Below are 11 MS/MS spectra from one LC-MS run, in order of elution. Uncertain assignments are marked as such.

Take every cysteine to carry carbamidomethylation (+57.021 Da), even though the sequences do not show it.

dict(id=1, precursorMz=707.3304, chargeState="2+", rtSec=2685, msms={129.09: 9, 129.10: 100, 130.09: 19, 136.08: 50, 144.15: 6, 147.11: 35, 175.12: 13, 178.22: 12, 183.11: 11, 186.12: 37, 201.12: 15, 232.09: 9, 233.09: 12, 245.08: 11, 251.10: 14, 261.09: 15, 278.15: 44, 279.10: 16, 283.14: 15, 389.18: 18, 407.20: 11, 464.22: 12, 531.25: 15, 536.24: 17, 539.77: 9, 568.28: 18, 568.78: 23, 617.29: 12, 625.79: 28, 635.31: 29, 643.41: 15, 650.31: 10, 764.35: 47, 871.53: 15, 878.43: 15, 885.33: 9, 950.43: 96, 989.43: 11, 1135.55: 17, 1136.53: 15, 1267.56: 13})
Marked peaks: 147.11 = y1 +K | 278.15 = y2 +M | 407.20 = y3 +E | 536.24 = y4 +E | 878.43 = b7 | 1136.53 = b9 +EE | 1267.56 = b10 +M | 129.10 = y1-H2O | 130.09 = y1-NH3 | 389.18 = y3-H2O
Plausible peptides:
- KEEESKFEEMK | 0.90

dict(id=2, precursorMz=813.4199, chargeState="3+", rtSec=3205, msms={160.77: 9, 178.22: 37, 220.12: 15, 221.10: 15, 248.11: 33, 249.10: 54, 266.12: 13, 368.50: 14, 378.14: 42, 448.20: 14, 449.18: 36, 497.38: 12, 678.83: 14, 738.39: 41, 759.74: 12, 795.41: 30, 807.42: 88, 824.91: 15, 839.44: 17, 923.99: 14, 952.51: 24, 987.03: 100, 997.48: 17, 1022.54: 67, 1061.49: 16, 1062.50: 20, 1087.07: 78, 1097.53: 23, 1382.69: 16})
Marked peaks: 738.39 = y7 | 839.44 = y8 +T | 952.51 = y9 +L | 987.03 = y18^2 | 1022.54 = y19^2 +A | 1087.07 = y20^2 +E | 266.12 = b2 +QH | 220.12 = y4-NH3^2 | 248.11 = b2-H2O | 249.10 = b2-NH3 | 378.14 = b3-NH3 | 448.20 = b4-H2O | 449.18 = b4-NH3 | 678.83 = b12-NH3^2 | 807.42 = prec-H2O^3
Plausible peptides:
- QHEAPSNRPLNELLTPQGPSPR | 0.90

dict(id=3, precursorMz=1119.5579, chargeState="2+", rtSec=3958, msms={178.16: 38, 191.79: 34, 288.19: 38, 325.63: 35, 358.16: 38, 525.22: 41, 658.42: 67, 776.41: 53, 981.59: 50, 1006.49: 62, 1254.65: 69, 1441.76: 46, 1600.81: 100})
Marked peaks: 658.42 = y6 | 981.59 = y9 +HSV | 1600.81 = y15 | 525.22 = b4
Plausible peptides:
- VQHCICSVASDHSVGLLSLR | 0.60

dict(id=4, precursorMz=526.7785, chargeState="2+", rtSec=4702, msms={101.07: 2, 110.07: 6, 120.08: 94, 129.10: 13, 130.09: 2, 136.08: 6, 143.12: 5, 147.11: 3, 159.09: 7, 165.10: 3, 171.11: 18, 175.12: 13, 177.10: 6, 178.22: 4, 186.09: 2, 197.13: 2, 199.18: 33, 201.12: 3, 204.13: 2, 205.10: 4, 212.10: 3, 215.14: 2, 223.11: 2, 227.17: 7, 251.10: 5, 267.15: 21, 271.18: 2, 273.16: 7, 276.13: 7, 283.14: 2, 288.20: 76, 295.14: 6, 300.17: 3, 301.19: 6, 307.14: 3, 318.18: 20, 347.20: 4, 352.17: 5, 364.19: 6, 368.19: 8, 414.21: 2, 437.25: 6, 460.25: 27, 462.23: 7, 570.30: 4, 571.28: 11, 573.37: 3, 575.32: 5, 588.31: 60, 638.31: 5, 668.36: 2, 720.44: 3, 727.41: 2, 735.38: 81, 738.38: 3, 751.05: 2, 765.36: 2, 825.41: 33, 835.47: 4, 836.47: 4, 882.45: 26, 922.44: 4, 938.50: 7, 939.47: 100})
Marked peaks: 175.12 = y1 +R | 288.20 = y2 +I | 460.25 = y4 +GD | 588.31 = y5 +Q | 735.38 = y6 +F | 368.19 = y6^2 | 882.45 = y7 +F | 939.47 = y8 +G | 171.11 = b2 +IG | 318.18 = b3 +F | 765.36 = b7 | 271.18 = y2-NH3 | 570.30 = y5-H2O | 571.28 = y5-NH3 | 922.44 = y8-NH3 | 300.17 = b3-H2O | 143.12 = a2 | 177.10 = internal GF-CO | 186.09 = internal QG | 205.10 = internal GF | 267.15 = internal FF-CO | 276.13 = internal FQ | 295.14 = internal FF | 352.17 = internal GFF | 101.07 = imm. Q | 120.08 = imm. F
Plausible peptides:
- IGFFQGDIR | 0.99
Further peaks fit a co-eluting peptide: IISYLWEK/2 at m/z 526.29, with 147.11 = y1 | 227.17 = b2 | 462.23 = y3 | 575.32 = y4 | 738.38 = y5 | 825.41 = y6 | 938.50 = y7

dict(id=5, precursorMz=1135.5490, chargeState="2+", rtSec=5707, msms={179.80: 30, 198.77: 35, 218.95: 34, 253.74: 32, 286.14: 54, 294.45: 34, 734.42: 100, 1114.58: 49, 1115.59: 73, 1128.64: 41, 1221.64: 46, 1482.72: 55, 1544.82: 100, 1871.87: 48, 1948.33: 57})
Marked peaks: 734.42 = y6 | 1221.64 = y11 | 1482.72 = y13 +CT | 1871.87 = y18 | 286.14 = b3 +DVA
Plausible peptides:
- DVALSSGSACTSASLEPSYVLR | 0.60

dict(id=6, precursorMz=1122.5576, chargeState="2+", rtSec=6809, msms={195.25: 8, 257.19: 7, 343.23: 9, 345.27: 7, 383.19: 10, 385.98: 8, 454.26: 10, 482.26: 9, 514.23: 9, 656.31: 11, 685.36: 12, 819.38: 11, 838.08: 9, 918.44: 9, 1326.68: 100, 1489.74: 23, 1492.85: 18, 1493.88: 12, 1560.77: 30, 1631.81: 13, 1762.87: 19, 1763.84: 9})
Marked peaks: 685.36 = y7 | 1326.68 = y13 | 1489.74 = y14 +Y | 1560.77 = y15 +A | 1631.81 = y16 +A | 1762.87 = y17 +M | 482.26 = b5 | 918.44 = b9 | 454.26 = a5 | 383.19 = internal PDGI | 514.23 = internal PDGIM
Plausible peptides:
- VPDGIMAAYPATMLQPAASPSR | 0.90

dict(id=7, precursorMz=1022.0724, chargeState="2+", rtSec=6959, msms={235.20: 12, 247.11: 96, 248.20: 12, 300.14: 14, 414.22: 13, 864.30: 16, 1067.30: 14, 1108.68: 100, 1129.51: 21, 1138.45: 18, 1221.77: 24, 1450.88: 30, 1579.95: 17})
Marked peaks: 1108.68 = y11 | 1221.77 = y12 +L | 1450.88 = y14 +TQ | 300.14 = b3-H2O
Plausible peptides:
- MSVFQTQLPTLGVGALKPR | 0.60

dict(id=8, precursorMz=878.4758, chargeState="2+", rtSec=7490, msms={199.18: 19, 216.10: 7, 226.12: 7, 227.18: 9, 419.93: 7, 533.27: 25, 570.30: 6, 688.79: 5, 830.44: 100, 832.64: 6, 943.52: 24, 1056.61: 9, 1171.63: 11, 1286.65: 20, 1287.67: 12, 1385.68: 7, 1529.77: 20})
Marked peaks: 533.27 = y5 | 830.44 = y8 +PSL | 943.52 = y9 +L | 1056.61 = y10 +L | 1171.63 = y11 +D | 1286.65 = y12 +D | 1529.77 = y15 +GSV | 227.18 = b2 +LI | 199.18 = a2
Plausible peptides:
- LIGSVDDLLPSLPSSSR | 0.90

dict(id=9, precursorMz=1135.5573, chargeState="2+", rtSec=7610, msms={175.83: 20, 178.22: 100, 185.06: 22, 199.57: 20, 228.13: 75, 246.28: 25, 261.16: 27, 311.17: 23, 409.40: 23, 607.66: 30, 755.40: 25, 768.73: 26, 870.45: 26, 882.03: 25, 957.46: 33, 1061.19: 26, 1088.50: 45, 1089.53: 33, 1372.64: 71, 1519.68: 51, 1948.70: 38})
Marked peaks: 261.16 = y2 +NK | 870.45 = y7 | 957.46 = y8 +S | 1088.50 = y9 +M | 1372.64 = y12 +GNI | 228.13 = b2 +VQ
Plausible peptides:
- VQLGGSDQLGNIMSGYEFINK | 0.90

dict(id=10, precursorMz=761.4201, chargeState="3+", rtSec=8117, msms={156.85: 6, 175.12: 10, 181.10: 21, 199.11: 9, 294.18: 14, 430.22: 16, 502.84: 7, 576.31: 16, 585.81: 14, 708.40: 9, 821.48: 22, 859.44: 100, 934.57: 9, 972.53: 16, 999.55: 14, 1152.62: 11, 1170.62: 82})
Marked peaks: 175.12 = y1 +R | 576.31 = y6 | 859.44 = y8 +PW | 430.22 = y8^2 | 972.53 = y9 +L | 1170.62 = y11 +PT | 585.81 = y11^2 | 999.55 = b11 | 1152.62 = y11-H2O | 181.10 = internal PT-H2O | 199.11 = internal PT
Plausible peptides:
- IASSIVAQTAGIPTLPWSGSGLR | 0.90

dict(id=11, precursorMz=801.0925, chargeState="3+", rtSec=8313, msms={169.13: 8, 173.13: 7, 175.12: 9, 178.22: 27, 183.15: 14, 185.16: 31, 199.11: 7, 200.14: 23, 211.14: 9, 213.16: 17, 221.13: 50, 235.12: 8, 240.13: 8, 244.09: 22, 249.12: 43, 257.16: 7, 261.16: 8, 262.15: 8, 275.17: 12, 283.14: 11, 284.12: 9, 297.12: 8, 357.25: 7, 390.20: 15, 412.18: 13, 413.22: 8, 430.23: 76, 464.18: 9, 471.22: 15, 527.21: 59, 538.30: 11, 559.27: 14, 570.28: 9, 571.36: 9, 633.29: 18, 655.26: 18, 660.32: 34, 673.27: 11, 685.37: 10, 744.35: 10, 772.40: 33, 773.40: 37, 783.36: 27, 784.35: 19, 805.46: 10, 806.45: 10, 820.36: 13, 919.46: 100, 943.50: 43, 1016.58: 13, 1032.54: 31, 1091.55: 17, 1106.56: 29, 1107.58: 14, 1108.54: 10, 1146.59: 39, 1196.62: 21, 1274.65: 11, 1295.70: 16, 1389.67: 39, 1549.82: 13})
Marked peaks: 430.23 = y4 | 559.27 = y5 +E | 660.32 = y6 +T | 773.40 = y7 +L | 943.50 = y9 +GL | 1106.56 = y10 +Y | 249.12 = b2 +TF | 1196.62 = b10 | 1295.70 = b11 +V | 1032.54 = b9-NH3 | 221.13 = a2 | 284.12 = internal EPG
Plausible peptides:
- TFIFSEKPVFVYGLLTEPGEK | 0.90
Further peaks fit a co-eluting peptide: LVDQNIFSFYLSR/2 at m/z 801.42, with 175.12 = y1 | 213.16 = b2 | 262.15 = y2 | 772.40 = y6 | 919.46 = y7 | 1146.59 = y9 | 1274.65 = y10 | 1389.67 = y11

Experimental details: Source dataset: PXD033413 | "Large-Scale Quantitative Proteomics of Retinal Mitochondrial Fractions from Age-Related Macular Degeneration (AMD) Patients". The sample was obtained from Homo sapiens. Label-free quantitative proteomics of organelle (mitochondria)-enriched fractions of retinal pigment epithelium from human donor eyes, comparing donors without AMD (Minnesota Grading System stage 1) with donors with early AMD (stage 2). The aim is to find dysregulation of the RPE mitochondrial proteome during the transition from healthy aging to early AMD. Sample details: material: retinal pigment epithelium, organelle-enriched fraction; clinical group: no AMD (Minnesota Grading System stage 1). Proteins were proteolysed with trypsin. Instrument: Orbitrap Fusion Lumos.